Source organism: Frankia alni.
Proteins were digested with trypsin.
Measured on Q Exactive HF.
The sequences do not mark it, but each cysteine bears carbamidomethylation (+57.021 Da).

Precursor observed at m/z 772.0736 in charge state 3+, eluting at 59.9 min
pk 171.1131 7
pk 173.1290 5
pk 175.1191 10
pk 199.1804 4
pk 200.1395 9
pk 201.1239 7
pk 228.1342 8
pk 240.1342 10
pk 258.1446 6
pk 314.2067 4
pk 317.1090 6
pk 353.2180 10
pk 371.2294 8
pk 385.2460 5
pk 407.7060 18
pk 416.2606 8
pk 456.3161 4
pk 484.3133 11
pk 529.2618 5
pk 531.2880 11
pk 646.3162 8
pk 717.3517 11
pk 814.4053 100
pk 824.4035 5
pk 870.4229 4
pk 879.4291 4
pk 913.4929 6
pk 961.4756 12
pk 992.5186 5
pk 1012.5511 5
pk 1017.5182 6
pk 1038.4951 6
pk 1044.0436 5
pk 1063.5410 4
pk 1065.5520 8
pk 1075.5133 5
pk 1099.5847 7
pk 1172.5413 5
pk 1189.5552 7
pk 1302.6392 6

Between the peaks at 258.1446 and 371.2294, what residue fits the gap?
The peaks are 113.0848 apart, matching leucine or isoleucine (L/I) with residue mass 113.0841.

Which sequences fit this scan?
VASLIISNDVLNNFPADDLQR
Confidence: 0.99

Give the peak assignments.
175.12 is y1 +R, 416.26 is y3 +LQ, 531.29 is y4 +D, 646.32 is y5 +D, 717.35 is y6 +A, 814.41 is y7 +P, 407.71 is y7++, 961.48 is y8 +F, 1075.51 is y9 +N, 1189.56 is y10 +N, 1302.64 is y11 +L, 171.11 is b2 +VA, 258.14 is b3 +S, 371.23 is b4 +L, 484.31 is b5 +I, 913.49 is b9, 529.26 is y9-H2O++, 1172.54 is y10-NH3, 1063.54 is y19-H2O++, 240.13 is b3-H2O, 353.22 is b4-H2O, 456.32 is a5, 173.13 is internal SL-CO, 200.14 is internal LN-CO, 201.12 is internal SL, 228.13 is internal LN, 314.21 is internal SLI, 317.11 is internal SND, 385.25 is internal ASLI

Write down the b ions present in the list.
b2, b3, b4, b5 and b9.

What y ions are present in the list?
y1, y3, y4, y5, y6, y7, y8, y9, y10 and y11.